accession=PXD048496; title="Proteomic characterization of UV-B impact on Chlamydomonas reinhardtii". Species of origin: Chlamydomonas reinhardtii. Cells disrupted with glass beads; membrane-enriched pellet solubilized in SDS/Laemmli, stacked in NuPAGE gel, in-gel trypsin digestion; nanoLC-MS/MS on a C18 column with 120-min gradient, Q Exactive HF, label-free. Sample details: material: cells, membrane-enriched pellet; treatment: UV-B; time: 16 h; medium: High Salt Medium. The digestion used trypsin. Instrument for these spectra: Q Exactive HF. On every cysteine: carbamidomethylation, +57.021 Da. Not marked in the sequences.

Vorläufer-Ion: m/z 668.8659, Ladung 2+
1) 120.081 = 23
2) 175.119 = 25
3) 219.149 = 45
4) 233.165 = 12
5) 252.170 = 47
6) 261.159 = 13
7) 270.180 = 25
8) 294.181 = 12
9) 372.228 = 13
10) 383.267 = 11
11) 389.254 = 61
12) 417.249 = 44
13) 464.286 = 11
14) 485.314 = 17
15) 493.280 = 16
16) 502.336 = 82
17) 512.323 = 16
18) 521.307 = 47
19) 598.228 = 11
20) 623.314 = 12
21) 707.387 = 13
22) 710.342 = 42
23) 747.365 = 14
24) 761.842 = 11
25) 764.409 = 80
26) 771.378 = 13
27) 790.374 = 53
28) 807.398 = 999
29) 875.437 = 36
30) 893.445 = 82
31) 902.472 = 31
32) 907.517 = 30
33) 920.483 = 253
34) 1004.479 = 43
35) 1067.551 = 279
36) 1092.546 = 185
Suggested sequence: [Formyl]-KLFLPSGLYDR 65%; K[Formyl]LFLPSGLYDR 20%
Positional isomers that this scan does not fully resolve.
Protein match: Chlorophyll a-b binding protein, chloroplastic (lhcb5, Q9FEK6)
Residues: 58-68
Assigned peaks (best match): 120.081: imm F, 175.119: y1, 233.165: int LF-CO, 252.170: b2-H2O, 261.159: int LF, 270.180: b2, 389.254: a3, 417.249: b3, 512.323: b4-H2O, 623.314: y5, 710.342: y6, 790.374: y7-NH3, 807.398: y7, 902.472: y8-H2O, 920.483: y8, 1067.551: y9